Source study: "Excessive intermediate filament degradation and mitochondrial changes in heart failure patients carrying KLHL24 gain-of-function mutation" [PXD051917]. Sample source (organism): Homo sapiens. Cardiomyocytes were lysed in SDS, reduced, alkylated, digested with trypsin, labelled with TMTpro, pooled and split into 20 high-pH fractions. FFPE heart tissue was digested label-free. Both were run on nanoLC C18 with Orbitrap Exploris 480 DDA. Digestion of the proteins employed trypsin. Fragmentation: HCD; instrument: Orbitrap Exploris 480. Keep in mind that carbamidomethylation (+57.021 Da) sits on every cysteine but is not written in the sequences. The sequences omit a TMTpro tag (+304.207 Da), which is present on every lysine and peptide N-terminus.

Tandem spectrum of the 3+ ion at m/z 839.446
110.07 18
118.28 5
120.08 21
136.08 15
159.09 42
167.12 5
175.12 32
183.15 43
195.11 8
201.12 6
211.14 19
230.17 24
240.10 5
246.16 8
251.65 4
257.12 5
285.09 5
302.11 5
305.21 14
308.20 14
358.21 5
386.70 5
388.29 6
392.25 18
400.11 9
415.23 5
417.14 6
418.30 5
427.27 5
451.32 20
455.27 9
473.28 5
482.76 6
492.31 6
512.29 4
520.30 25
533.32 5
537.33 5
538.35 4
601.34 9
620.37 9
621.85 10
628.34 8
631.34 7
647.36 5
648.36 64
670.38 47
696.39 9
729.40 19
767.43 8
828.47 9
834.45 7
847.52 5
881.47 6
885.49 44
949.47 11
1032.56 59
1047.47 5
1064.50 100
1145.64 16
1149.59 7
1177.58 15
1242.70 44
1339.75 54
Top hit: SQQWDDIPPIFGVQQQVAR
Estimated confidence: confident
Modified residues: only the fixed ones | Matched intensity: 81% | Backbone bonds with an ion: 17 of 18 | Residues the ladder does not order: Q16-V17
Fragment ions:
imm F 120.08
imm W 159.09
internal PP-CO 167.12
y1 175.12
internal IP-CO 183.15
internal PP 195.11
internal IP 211.14
y2 246.16
internal QQ 257.12
internal WD 302.11
whole tag 305.21
internal IPP 308.20
internal PIF 358.21
b1 392.25
internal PIFG 415.23
internal WDD 417.14
internal PPIF 455.27
y4 473.28
a2 492.31
internal PPIFG 512.29
b2 520.30
y5 601.34
a3 620.37
y11(2+) 621.85
b3-NH3 631.34
b3 648.36
y12(2+) 670.38
y6 729.40
y7 828.47
b4 834.45
y8 885.49
b5 949.47
y9 1032.56
b6-NH3 1047.47
b6 1064.50
y10 1145.64
a7 1149.59
b7 1177.58
y11 1242.70
y12 1339.75
Another precursor seems to contribute: DLYANTVLSGGTTMYPGIADR, charge 3, m/z 840.43; its peaks: b2 533.32, y6 628.34, b3 696.39, b4 767.43, b5 881.47